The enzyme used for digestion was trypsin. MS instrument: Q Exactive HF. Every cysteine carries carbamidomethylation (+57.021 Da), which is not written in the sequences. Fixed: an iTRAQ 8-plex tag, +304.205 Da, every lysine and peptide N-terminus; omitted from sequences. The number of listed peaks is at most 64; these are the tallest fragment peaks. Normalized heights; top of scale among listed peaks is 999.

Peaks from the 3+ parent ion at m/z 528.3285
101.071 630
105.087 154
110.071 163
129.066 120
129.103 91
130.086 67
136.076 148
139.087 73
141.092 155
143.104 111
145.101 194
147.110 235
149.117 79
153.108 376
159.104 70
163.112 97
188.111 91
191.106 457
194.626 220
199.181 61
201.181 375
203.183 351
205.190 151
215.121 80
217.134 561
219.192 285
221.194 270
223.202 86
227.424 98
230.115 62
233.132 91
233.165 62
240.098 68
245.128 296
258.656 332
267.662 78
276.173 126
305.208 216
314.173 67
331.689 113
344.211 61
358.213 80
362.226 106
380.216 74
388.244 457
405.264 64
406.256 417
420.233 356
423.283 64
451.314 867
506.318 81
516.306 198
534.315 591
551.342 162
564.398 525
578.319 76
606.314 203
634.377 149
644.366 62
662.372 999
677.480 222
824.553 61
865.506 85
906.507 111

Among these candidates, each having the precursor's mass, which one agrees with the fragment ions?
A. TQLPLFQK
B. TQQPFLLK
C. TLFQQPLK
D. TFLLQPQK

Candidate B. Matched ions (b and y): 3 for A, 7 for B, 3 for C and 2 for D.

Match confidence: near certain, 99%
Peak annotations:
101.071  imm Q
305.208  intact tag
406.256  b1
451.314  y1
506.318  a2
516.306  b2-H2O
534.315  b2
564.398  y2
634.377  a3
644.366  b3-H2O
662.372  b3
677.480  y3
824.553  y4